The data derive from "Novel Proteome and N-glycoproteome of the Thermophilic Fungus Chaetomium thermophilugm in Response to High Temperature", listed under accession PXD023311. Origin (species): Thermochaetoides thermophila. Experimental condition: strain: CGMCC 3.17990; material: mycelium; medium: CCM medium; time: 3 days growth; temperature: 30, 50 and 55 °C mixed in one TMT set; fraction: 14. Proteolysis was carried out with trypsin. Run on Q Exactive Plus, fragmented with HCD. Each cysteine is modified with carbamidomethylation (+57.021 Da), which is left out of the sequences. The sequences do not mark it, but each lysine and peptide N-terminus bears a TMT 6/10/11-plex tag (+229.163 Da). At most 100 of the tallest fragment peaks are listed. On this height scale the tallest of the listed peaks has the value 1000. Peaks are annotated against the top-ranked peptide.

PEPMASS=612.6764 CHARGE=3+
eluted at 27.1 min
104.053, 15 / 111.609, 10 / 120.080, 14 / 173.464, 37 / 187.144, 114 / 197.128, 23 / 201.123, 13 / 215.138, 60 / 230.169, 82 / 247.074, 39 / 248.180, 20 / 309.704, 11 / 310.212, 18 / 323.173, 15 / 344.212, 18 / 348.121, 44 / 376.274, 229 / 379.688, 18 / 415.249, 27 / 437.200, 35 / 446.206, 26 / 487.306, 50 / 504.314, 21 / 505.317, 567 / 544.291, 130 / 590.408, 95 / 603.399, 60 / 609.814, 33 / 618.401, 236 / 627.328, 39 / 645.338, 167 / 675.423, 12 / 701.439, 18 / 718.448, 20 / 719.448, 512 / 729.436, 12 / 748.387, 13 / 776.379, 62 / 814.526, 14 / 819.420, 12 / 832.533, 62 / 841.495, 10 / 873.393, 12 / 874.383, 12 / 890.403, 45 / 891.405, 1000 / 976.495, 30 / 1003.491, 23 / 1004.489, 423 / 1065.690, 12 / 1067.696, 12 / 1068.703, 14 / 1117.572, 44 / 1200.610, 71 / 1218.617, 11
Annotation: imm. M at 104.05; internal IT-CO at 187.14; internal IT-H2O at 197.13; internal IT at 215.14; intact tag at 230.17; internal MD at 247.07; y3^2 at 309.70; b1 at 344.21; internal TMD at 348.12; y1 at 376.27; b2 at 415.25; y2-H2O at 487.31; y2 at 505.32; b3 at 544.29; y3 at 618.40; b4-H2O at 627.33; b4 at 645.34; y4-H2O at 701.44; y4 at 719.45; a5 at 748.39; b5 at 776.38; y5-H2O at 814.53; y5 at 832.53; b6-H2O at 873.39; b6-NH3 at 874.38; b6 at 891.41; a7 at 976.50; b7 at 1004.49; b8 at 1117.57; b9-H2O at 1200.61; b9 at 1218.62
Top hit: NAETMDLITIEK
Probability: 99%
PTMs: only the fixed ones; Elemental formula: C74[13C]8H140N16[15N]2O26S; Organism: Chaetomium thermophilum; Observed mass: 1835.007 Da; Stretches of unproven order: none